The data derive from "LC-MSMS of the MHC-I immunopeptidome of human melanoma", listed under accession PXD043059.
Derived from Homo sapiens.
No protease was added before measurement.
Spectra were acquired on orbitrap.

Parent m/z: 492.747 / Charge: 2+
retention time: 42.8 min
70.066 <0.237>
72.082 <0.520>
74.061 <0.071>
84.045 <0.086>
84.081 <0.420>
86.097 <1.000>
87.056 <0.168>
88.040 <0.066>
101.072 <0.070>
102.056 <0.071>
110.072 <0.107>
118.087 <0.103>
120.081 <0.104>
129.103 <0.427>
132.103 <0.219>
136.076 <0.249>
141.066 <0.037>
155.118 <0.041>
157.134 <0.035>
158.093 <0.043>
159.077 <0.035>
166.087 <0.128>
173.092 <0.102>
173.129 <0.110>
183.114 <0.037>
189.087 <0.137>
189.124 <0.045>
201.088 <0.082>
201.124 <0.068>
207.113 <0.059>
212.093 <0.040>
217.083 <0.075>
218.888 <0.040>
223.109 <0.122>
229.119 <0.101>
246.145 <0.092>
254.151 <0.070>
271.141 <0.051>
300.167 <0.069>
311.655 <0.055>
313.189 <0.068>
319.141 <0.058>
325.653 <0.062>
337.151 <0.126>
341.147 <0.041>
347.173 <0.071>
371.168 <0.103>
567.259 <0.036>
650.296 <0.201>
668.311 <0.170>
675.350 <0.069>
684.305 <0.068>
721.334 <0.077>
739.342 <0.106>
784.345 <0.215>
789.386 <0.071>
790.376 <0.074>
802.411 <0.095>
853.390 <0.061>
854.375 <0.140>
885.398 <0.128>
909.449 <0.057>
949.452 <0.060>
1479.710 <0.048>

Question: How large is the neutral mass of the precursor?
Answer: 983.479 Da; that is (m/z − 1.00728) times 2.

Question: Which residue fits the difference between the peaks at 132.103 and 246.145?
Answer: The separation is 114.042, consistent with asparagine (N) at residue mass 114.043.

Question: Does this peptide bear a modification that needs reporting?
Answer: Affirmative: oxidation on M2.

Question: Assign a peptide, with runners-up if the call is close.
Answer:
1) KM[Oxidation]FSGTANL (0.99)

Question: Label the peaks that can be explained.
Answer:
mz,ion
74.06,imm. T
84.08,imm. K-NH3
86.10,imm. L/I
87.06,imm. N
120.08,imm. F
132.10,y1
229.12,y2-NH3
246.15,y2
325.65,b6-H2O++
567.26,b5
650.30,b6-H2O
668.31,b6
675.35,b7-CH4SO
721.33,b7-H2O
739.34,b7
789.39,b8-CH4SO
853.39,b8

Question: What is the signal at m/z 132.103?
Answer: The identity of the m/z 132.103 peak is y1: the last residue (L), charge 1+.

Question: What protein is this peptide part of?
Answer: Zinc finger protein 667 (ZNF667, Q5HYK9), residues 422 to 430.